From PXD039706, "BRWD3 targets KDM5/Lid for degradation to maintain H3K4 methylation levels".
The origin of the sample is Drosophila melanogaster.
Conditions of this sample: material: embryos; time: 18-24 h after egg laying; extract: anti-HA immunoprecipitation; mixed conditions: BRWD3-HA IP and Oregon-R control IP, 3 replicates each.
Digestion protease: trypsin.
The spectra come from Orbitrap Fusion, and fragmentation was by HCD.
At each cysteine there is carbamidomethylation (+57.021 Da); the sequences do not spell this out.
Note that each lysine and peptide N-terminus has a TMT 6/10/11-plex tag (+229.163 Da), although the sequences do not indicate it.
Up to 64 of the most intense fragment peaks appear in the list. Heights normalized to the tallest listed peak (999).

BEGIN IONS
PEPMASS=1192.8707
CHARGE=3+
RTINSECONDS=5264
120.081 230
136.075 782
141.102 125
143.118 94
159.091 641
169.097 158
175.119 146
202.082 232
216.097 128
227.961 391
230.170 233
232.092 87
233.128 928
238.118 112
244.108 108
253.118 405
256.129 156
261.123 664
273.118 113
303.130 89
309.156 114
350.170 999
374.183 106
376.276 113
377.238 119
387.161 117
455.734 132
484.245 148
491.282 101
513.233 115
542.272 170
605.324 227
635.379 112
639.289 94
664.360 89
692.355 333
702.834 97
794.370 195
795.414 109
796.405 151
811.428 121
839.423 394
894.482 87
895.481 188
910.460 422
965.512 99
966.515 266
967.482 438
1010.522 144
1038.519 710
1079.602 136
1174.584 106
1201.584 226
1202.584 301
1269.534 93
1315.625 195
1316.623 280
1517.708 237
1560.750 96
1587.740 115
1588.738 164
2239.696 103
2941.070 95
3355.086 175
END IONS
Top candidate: FGGNSFAGAYNSNAWSAPASAGWSSGASSSYPYA
Confidence in the match: probable
Mods: only the fixed ones | Calculated monoisotopic mass: 3575.5857 Da | Mass error: +1.3 ppm | Share of listed intensity explained: 74% | Bond coverage: 14 of 33 | Organism: Drosophila melanogaster | Precursor neutral mass: 3575.590 Da
What each peak is: imm F at 120.081, imm Y at 136.075, internal AP-CO at 141.102, imm W at 159.091, internal AP at 169.097, internal NS at 202.082, internal SAG at 216.097, cleaved tag at 230.170, internal SSG at 232.092, internal YP-CO at 233.128, internal SAP-H2O at 238.118, internal GW at 244.108, y2 at 253.118, internal SAP at 256.129, internal YP at 261.123, internal SNA at 273.118, internal SSGA at 303.130, y3 at 350.170, b1 at 377.238, internal NSNA at 387.161, b3 at 491.282, y4 at 513.233, b4 at 605.324, a5 at 664.360, b5 at 692.355, a6 at 811.428, b6 at 839.423, b7 at 910.460, b8 at 967.482, a9 at 1010.522, b9 at 1038.519, b10 at 1201.584, b10 13C at 1202.584, b11 at 1315.625, b11 13C at 1316.623, b14 at 1587.740, b14 13C at 1588.738